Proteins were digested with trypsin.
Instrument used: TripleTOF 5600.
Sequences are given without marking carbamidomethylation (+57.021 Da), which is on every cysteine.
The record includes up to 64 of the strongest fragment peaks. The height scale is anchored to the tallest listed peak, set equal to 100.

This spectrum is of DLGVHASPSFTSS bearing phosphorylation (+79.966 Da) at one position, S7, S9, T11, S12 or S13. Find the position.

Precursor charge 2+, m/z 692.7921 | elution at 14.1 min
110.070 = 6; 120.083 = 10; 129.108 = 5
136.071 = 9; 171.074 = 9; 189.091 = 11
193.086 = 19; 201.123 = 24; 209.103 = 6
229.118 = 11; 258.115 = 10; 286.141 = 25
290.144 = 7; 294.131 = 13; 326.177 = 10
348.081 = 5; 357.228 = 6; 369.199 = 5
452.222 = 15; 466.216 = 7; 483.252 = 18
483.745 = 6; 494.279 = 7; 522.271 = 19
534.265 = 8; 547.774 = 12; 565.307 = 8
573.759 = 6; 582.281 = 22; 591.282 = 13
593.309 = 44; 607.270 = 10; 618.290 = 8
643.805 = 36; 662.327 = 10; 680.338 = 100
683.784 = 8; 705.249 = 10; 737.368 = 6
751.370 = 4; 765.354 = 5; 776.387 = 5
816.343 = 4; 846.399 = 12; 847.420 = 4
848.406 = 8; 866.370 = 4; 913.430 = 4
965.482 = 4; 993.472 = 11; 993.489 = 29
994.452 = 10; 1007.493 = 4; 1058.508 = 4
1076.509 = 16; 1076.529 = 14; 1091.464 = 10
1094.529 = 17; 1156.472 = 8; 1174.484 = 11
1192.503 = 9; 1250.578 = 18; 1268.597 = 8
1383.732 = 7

Modification at S9 explains b7 at 680.338 and y6 at 705.249; modification at S7 does not. Ion evidence (y3 at 294.131 and b10 at 1091.464) fits S9, not T11. Checked against y3 at 294.131, b10 at 1091.464 and b11 at 1192.503: S9 fits, no fit for S12. Result: site S9, DLGVHASPS(ph)FTSS.

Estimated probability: 0.98
Peaks accounted for: 110.07 H immonium, 120.08 F immonium, 201.12 a2, 209.10 internal HA, 229.12 b2, 286.14 b3, 294.13 y3, 522.27 b5, 547.77 b11-98^2, 591.28 b12-98^2, 593.31 b6, 607.27 y6-98, 643.81 prec-98^2, 662.33 b7-18, 680.34 b7, 683.78 prec-18^2, 705.25 y6, 765.35 y8-98, 846.40 b9-98, 993.47 b10-98, 1058.51 y11-98, 1091.46 b10, 1094.53 b11-98, 1156.47 y11, 1174.48 b11-18, 1192.50 b11